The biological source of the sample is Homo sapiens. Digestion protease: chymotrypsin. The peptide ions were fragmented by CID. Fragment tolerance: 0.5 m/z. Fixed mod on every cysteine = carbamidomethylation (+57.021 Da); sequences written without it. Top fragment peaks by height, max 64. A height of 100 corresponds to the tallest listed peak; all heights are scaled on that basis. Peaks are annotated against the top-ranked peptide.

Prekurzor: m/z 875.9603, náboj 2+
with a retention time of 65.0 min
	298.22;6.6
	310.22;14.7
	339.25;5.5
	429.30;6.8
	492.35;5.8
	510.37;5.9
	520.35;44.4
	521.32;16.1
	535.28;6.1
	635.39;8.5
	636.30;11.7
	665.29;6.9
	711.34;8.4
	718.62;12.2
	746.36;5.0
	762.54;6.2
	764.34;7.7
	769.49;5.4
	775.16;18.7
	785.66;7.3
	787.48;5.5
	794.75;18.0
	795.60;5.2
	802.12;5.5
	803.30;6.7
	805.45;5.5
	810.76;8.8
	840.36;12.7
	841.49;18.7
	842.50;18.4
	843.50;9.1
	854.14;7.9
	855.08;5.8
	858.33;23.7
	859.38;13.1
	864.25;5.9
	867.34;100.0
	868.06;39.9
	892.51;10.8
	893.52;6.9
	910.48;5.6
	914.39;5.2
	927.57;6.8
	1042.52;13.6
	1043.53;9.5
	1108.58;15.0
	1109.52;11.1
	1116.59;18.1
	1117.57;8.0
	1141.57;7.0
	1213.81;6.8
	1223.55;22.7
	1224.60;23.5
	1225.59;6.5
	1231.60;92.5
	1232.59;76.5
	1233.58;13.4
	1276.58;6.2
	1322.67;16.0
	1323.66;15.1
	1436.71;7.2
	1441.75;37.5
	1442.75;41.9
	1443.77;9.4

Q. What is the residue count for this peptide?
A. Number of residues: 15.

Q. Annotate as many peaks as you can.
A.
  310.22 y2
  520.35 y4
  635.39 y5
  764.34 y6
  892.51 y7
  1108.58 y9
  1223.55 y10
  1322.67 y11
  718.62 y12 2+
  775.16 y13 2+
  429.30 b4
  1116.59 b10
  1231.60 b11
  1441.75 b13
  746.36 y6-H2O
  298.22 b3-H2O
  510.37 b5-H2O
  841.49 b8-H2O
  867.34 p-H2O 2+
  521.32 y4 M+1
  893.52 y7 M+1
  1109.52 y9 M+1
  1117.57 b10 M+1
  1232.59 b11 M+1
  1323.66 y11 M+1
  1442.75 b13 M+1

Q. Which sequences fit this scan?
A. TTILVDSEKEDPIKY [secure]

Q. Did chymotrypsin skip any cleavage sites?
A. Missed cleavages: 1; C-terminal to L4.

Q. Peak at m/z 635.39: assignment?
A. That's y5 at m/z 635.39, in other words the last 5 residues (DPIKY), charge 1+.

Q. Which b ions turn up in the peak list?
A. b4, b10, b11 and b13.